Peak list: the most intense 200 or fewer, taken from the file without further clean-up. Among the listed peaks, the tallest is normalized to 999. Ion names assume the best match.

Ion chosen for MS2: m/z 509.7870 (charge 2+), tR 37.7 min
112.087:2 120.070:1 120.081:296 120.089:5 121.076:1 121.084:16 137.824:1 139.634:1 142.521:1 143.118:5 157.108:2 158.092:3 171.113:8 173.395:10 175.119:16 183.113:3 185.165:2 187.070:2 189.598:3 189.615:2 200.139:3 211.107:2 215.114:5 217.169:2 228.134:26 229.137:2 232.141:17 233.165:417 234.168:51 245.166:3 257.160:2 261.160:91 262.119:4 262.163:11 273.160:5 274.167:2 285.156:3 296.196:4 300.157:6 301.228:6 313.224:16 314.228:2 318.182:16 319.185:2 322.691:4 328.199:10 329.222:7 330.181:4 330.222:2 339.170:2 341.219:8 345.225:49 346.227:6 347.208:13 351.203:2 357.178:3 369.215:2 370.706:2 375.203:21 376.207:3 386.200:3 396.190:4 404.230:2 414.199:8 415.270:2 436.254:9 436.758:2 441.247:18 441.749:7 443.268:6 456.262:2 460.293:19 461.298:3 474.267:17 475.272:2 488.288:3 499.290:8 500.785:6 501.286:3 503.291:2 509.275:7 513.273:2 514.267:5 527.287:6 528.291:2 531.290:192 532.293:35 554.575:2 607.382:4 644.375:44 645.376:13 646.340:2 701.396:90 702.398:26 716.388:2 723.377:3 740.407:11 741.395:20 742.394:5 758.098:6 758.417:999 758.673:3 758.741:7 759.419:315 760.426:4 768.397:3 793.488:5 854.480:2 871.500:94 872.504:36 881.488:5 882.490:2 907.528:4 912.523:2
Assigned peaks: 175.119 [y1], 232.141 [y2], 345.225 [y3], 474.267 [y4], 531.290 [y5], 644.375 [y6], 322.691 [y6²⁺], 701.396 [y7], 351.203 [y7²⁺], 758.417 [y8], 871.500 [y9], 436.254 [y9²⁺], 261.160 [b2], 318.182 [b3], 375.203 [b4], 488.288 [b5], 157.108 [y1-H2O], 158.092 [y1-NH3], 215.114 [y2-NH3], 328.199 [y3-NH3], 456.262 [y4-H2O], 514.267 [y5-NH3], 740.407 [y8-H2O], 741.395 [y8-NH3], 370.706 [y8-H2O²⁺], 854.480 [y9-NH3], 233.165 [a2], 347.208 [a4], 460.293 [a5], 500.785 [parent-H2O²⁺], 143.118 [internal LG-CO], 171.113 [internal LG], 187.070 [internal GE], 228.134 [internal LGG], 285.156 [internal GGLG], 300.157 [internal LGE], 341.219 [internal LGGL], 357.178 [internal GLGE], 112.087 [R-NH3 immonium], 120.081 [F immonium], 121.084 [F immonium+i], 229.137 [internal LGG+i], 234.168 [a2+i], 262.163 [b2+i], 319.185 [b3+i], 346.227 [y3+i], 376.207 [b4+i], 436.758 [y9²⁺+i], 461.298 [a5+i], 475.272 [y4+i], 501.286 [parent-H2O²⁺+i], 532.293 [y5+i], 645.376 [y6+i], 702.398 [y7+i], 742.394 [y8-NH3+i], 759.419 [y8+i], 760.426 [y8+2i], 872.504 [y9+i]
Putative peptide: FLGGLGEIGR
How sure: 0.99
Mods: none
Elemental formula: C46H75N13O13
Calculated monoisotopic mass: 1017.5607 Da
Precursor mass error: -1.3 ppm
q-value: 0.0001
Source protein: Ribonuclease J 1 (rnjA, A0A0D8FVU2)
Position in protein: 15-24
Order taken from the database: none

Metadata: Material from Ferrimicrobium acidiphilum DSM 19497 was analysed. Recorded for this sample: run type: fraction series; strain: DSM 19497; material: cells; fraction: basic reverse phase fraction 02. Protease: trypsin. Recorded with HCD fragmentation (instrument: Orbitrap Fusion).